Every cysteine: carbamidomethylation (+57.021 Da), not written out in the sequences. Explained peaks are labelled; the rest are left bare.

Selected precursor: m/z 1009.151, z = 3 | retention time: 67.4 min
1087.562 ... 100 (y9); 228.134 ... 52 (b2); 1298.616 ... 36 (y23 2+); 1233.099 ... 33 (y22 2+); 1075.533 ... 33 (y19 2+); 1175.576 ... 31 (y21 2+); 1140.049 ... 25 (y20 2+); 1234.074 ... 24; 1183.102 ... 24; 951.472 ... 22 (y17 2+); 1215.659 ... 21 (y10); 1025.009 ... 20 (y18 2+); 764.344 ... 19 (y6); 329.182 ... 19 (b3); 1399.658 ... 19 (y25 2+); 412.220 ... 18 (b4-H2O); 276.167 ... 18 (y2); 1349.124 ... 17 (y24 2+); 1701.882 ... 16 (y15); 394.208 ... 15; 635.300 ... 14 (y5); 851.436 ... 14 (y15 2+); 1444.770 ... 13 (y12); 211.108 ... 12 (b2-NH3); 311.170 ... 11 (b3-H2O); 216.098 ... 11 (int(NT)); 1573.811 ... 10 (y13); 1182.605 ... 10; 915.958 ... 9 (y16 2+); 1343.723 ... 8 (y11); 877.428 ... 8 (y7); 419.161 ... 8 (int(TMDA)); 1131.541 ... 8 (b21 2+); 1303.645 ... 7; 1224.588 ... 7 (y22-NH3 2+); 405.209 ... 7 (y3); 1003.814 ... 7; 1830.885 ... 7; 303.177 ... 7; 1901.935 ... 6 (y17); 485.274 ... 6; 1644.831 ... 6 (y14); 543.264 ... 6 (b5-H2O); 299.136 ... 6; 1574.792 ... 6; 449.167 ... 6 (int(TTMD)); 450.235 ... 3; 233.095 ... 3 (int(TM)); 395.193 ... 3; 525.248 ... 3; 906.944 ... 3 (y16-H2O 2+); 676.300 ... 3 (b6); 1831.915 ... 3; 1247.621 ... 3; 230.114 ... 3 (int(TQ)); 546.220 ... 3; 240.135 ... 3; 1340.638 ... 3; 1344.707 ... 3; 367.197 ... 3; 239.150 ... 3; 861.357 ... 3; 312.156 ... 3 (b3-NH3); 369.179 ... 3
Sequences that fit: {"LNTTMDAETFAEGAETQKPLIETEETR": 0.99}
Molecular formula: C127H205N33O50S; Monoisotopic mass: 3024.4234 Da; Cleavages seen: 22 of 26; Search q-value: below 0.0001; Protein: Thiamine pyrimidine synthase (MXAN_2831, Q1D8I1); Species: Myxococcus xanthus; Stretches of unproven order: L1-N2, P19-L20, T23-E24, T26-R27

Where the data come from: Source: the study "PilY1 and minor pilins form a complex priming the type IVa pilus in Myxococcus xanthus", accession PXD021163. Sampled organism(s): Myxococcus xanthus DK 1622. Conditions of this sample: strain: DK1622 derivative. The digesting enzyme was trypsin. Which instrument? Q Exactive.